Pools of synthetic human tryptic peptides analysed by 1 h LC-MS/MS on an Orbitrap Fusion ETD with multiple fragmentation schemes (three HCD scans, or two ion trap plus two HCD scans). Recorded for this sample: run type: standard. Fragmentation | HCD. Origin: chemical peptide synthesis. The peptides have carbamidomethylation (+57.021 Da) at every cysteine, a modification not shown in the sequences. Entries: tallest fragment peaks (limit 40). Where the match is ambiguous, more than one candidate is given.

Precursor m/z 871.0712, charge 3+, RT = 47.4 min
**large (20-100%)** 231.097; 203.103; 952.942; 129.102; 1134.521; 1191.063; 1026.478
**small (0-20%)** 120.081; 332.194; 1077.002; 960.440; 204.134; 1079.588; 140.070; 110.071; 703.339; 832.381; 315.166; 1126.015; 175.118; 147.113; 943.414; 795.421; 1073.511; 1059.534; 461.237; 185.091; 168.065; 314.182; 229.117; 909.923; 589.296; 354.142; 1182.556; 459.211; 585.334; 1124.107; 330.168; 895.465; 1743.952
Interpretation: TELDTFSECVREAIQENQEQGK [0.99]
PTMs: only the fixed ones
Formula: C107H171N31O43S
Explained intensity: 76%
Bond coverage: 13 of 21
Precursor neutral mass: 2610.192 Da
Explained peaks: b2 231.097, a2 203.103, y16^2+ 952.942, y1-H2O 129.102, y19^2+ 1134.521, y20^2+ 1191.063, y17^2+ 1026.478, imm. F 120.081, y3 332.194, y18^2+ 1077.002, y8 960.440, y2 204.134, y6 703.339, y7 832.381, y3-NH3 315.166, y1 147.113, y8-NH3 943.414, y4 461.237, y3-H2O 314.182, int(LD) 229.117, y5 589.296, y20-NH3^2+ 1182.556, b4 459.211, int(LDT) 330.168